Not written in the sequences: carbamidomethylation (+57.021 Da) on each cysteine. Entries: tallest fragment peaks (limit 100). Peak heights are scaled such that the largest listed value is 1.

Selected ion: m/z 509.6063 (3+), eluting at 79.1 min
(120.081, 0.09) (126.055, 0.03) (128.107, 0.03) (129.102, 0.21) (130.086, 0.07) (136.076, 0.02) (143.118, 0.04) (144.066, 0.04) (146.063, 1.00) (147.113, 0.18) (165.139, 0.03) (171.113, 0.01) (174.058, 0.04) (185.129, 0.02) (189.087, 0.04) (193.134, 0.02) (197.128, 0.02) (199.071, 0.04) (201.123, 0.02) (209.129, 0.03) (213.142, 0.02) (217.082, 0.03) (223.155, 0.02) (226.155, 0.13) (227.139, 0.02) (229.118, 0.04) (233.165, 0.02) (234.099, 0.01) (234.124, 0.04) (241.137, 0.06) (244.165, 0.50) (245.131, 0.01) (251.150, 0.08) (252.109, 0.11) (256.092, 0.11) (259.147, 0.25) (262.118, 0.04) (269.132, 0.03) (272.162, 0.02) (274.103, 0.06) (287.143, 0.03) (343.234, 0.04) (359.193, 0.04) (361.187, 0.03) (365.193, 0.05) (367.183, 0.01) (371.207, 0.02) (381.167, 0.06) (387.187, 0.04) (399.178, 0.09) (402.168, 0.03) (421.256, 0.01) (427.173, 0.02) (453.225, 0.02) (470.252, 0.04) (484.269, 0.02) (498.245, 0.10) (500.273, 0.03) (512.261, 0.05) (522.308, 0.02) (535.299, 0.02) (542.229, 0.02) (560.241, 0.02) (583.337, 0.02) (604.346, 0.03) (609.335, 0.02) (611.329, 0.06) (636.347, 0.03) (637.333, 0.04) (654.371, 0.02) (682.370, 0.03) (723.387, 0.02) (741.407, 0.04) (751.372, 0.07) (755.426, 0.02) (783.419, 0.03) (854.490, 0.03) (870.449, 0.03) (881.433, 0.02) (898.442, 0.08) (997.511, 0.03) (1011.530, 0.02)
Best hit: [+26.0157]-M[+15.9949]IDTGILHNFVPK [fairly high, 90%]
PTMs: an acetaldehyde adduct on the N-terminus and oxidation on M1
Monoisotopic mass: 1525.7963 Da
Precursor error: +0.5 ppm
Explained intensity: 77%
Bonds covered: 10 of 12
From protein: Lipoprotein (TDE_0186, Q73RA5)
Observed mass: 1525.797 Da
Order not shown by the fragments: T4-G5, N9-F10
Explained peaks: imm. F at 120.081 | y_1-H2O at 129.102 | y_1-NH3 at 130.086 | int GI-CO at 143.118 | a_1 at 146.063 | y_1 at 147.113 | int GI at 171.113 | b_1 at 174.058 | int DT-CO at 189.087 | int VP at 197.128 | int DT-H2O at 199.071 | int ID-CO at 201.123 | int DT at 217.082 | int LH-CO at 223.155 | y_2-H2O at 226.155 | y_2-NH3 at 227.139 | int ID at 229.118 | int NF-CO at 234.124 | y_2 at 244.165 | int LH at 251.150 | int HN at 252.109 | int DTG-H2O at 256.092 | a_2 at 259.147 | int NF at 262.118 | b_2-H2O at 269.132 | int TGI at 272.162 | int DTG at 274.103 | b_2 at 287.143 | y_3 at 343.234 | int NFV at 361.187 | int LHN at 365.193 | y_6^2+ at 371.207 | int IDTG at 387.187 | int HNF at 399.178 | b_3 at 402.168 | int GILH at 421.256 | b_8-H2O^2+ at 453.225 | int HNFV at 498.245 | int LHNF at 512.261 | b_5-H2O at 542.229 | b_5 at 560.241 | y_5 at 604.346 | y_6 at 741.407 | y_7 at 854.490

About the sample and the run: The sample was taken from Treponema denticola ATCC 35405. Sample details: strain: ATCC 35405. Proteolysis was carried out with trypsin. Instrument used: Q Exactive.